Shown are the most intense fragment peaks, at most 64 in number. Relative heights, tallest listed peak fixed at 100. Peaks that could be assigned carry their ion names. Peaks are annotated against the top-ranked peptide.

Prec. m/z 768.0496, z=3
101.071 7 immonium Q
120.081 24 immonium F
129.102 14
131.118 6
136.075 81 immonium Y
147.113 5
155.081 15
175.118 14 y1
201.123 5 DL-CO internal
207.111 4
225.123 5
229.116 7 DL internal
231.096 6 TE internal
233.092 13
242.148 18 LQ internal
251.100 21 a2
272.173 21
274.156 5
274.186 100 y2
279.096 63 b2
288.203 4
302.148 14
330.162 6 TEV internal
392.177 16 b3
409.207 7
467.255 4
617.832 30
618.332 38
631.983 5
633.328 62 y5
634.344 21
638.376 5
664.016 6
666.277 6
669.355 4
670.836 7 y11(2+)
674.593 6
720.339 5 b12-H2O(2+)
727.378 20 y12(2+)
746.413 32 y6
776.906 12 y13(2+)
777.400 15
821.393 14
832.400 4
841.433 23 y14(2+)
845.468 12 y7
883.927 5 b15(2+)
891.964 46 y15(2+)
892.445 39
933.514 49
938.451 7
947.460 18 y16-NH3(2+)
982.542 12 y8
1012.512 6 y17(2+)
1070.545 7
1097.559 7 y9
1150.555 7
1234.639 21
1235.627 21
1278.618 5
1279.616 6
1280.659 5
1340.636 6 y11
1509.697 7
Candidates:
- YDLQTEVLNEDHVLPFDVR - very high
Chemical formula: C103H156N26O34
Precursor error: -0.3 ppm
Intensity explained: 59%
Bond coverage: 15 of 18
Protein: Putative adenine deaminase YerA (yerA, O34909)
Measured neutral mass: 2301.127 Da
Order taken from the database: Y1-D2, N9-E10, F16-D17

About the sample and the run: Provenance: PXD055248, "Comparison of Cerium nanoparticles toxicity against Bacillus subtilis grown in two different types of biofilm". Sample source (organism): Bacillus subtilis. The study compares the proteome of Bacillus subtilis grown in two biofilm modes, pellicle biofilm and swarming, and the bacterial response to cerium oxide and SiO2 nanoparticles at high and low concentrations in each mode. Shotgun proteomics was used to find differences linked to growth mode, such as sporulation, and to nanoparticle exposure, such as iron homeostasis. Conditions of this sample: strain: NCIB3610. Cleavage enzyme: trypsin. MS instrument: Q Exactive.